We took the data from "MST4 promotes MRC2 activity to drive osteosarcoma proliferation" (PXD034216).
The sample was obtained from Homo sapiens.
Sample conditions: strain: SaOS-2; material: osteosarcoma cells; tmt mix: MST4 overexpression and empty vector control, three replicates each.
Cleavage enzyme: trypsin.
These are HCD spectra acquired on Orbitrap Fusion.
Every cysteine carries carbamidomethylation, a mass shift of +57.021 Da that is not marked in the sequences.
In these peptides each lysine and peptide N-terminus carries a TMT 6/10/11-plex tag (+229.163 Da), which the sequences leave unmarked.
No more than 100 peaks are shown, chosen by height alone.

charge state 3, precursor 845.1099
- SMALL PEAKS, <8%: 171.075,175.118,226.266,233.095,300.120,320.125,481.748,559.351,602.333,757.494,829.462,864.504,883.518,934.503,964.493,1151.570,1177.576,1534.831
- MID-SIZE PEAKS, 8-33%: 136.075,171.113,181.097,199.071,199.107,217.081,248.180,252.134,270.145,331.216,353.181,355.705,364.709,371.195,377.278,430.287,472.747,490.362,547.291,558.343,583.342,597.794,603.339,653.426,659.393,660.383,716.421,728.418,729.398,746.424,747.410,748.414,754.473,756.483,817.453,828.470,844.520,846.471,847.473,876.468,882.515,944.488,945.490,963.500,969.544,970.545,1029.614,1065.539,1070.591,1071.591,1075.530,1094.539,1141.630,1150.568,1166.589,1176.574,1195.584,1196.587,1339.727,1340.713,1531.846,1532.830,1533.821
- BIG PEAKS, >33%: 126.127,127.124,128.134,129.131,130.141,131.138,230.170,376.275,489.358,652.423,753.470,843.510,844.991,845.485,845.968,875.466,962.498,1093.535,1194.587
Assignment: TVQTSESMTPTATSETYLK (prob. 99%)
Chemical formula: C103[13C]8H183N23[15N]2O39S; Calculated monoisotopic mass: 2532.3035 Da; Error: +1.7 ppm; Bond coverage: 17 of 18; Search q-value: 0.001; Source protein: AFG1-like ATPase (AFG1L, Q8WV93); Residues: 49-67; Species: Homo sapiens; Precursor neutral mass: 2532.308 Da; Peptide ends: one end was not made by the enzyme; Residues the ladder does not order: P10-T11
Fragment ions: 376.28 [y1] | 489.36 [y2] | 652.42 [y3] | 753.47 [y4] | 882.52 [y5] | 969.54 [y6] | 1070.59 [y7] | 1141.63 [y8] | 1339.73 [y10] | 331.22 [b1] | 430.29 [b2] | 558.34 [b3] | 659.39 [b4] | 746.42 [b5] | 875.47 [b6] | 962.50 [b7] | 1093.54 [b8] | 1194.59 [b9] | 864.50 [y5-H2O] | 728.42 [b5-H2O] | 729.40 [b5-NH3] | 944.49 [b7-H2O] | 1075.53 [b8-H2O] | 1176.57 [b9-H2O] | 847.47 [a6] | 934.50 [a7] | 1065.54 [a8] | 1166.59 [a9] | 171.11 [int(TP-CO)] | 181.10 [int(TP-H2O)] | 199.07 [int(SE-H2O)] | 199.11 [int(TP)] | 217.08 [int(SE)] | 233.10 [int(MT)] | 252.13 [int(PTA-H2O)] | 270.15 [int(PTA)] | 320.13 [int(SMT)] | 371.20 [int(TPTA)] | 136.08 [immonium Y] | 230.17 [whole tag] | 126.13 [reporter ion] | 127.12 [reporter ion] | 128.13 [reporter ion] | 129.13 [reporter ion] | 130.14 [reporter ion] | 131.14 [reporter ion] | 377.28 [y1+i] | 490.36 [y2+i] | 559.35 [b3+i] | 653.43 [y3+i] | 754.47 [y4+i] | 876.47 [b6+i] | 883.52 [y5+i] | 945.49 [b7-H2O+i] | 963.50 [b7+i] | 970.55 [y6+i] | 1071.59 [y7+i] | 1094.54 [b8+i] | 1177.58 [b9-H2O+i] | 1195.58 [b9+i] | 1196.59 [b9+2i]